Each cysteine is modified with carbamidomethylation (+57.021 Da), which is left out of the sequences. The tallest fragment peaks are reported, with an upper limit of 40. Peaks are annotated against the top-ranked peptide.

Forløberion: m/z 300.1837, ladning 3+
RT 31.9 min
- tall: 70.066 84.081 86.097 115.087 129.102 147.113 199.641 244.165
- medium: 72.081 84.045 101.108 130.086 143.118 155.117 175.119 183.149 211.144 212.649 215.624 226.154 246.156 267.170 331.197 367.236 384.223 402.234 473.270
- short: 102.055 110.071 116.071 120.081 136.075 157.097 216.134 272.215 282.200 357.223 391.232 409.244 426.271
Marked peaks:
imm. P: 70.07
imm. K-NH3: 84.08
imm. L/I: 86.10
imm. K: 101.11
y1-H2O: 129.10
y1-NH3: 130.09
y1: 147.11
b3++: 157.10
internal PL-CO: 183.15
internal PL: 211.14
b2: 216.13
y2-H2O: 226.15
y2: 244.17
y3: 331.20
y4-H2O: 384.22
y4: 402.23
b4-NH3: 409.24
b4: 426.27
y5: 473.27
Sequence: SKPLAASPK
ID confidence: high, 99%
Chemical formula: C40H71N11O12 | Calculated monoisotopic mass: 897.5284 Da | Error: +1.0 ppm | Intensity explained: 67% | Backbone bonds with an ion: 7 of 8 | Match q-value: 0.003 | Measured neutral mass: 897.529 Da | Residues the ladder does not order: S1-K2

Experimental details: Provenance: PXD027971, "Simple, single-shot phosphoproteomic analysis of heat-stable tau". Species listed for the study: Macaca mulatta and Rattus norvegicus. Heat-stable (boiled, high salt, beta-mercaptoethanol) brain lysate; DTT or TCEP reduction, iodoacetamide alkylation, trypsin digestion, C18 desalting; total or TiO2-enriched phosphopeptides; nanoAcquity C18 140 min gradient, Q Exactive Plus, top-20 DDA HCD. Sample details: material: dorsolateral prefrontal cortex; time: 19.5 years of age; age group: aged, low tau phosphorylation; extract: heat-stable fraction, total lysate (unenriched). The enzyme used for digestion was trypsin.